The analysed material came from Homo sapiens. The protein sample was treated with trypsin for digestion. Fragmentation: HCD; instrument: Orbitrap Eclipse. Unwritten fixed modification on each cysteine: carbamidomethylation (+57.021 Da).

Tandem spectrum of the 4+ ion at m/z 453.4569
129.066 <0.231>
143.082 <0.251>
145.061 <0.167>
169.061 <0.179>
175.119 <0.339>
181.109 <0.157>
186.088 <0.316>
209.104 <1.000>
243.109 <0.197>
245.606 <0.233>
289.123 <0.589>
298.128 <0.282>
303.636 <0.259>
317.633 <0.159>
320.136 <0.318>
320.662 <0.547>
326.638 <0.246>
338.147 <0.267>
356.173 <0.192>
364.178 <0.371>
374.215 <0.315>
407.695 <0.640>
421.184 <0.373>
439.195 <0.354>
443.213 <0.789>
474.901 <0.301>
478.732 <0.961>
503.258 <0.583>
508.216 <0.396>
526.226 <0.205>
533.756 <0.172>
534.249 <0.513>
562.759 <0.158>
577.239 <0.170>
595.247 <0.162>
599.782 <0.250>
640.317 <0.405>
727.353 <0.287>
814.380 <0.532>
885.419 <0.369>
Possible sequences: {"HAETSSGGQAASSHEQAR": "very high, 99%"}
Modified residues: none
Molecular formula: C70H111N27O30
Calculated monoisotopic mass: 1809.7990 Da
Explained intensity: 84%
Source protein: Filaggrin (FLG, P20930)
Taxon: Homo sapiens
Residues the ladder does not order: H1-A2, G7-Q9, Q16-A17
Interpreted peaks:
143.082  internal AA
145.061  internal SG
175.119  y1
181.109  a2
186.088  internal GQ
209.104  b2
243.109  internal GGQ
298.128  b6-H2O^2+
320.136  b3-H2O
320.662  y5^2+
326.638  b7-H2O^2+
338.147  b3
364.178  y6^2+
374.215  y3
407.695  y7^2+
421.184  b4-H2O
439.195  b4
443.213  y8^2+
478.732  y9^2+
503.258  y4
508.216  b5-H2O
526.226  b5
533.756  y10-H2O^2+
534.249  y10-NH3^2+
562.759  y11-NH3^2+
595.247  b6-H2O
599.782  y12^2+
640.317  y5
727.353  y6
814.380  y7
885.419  y8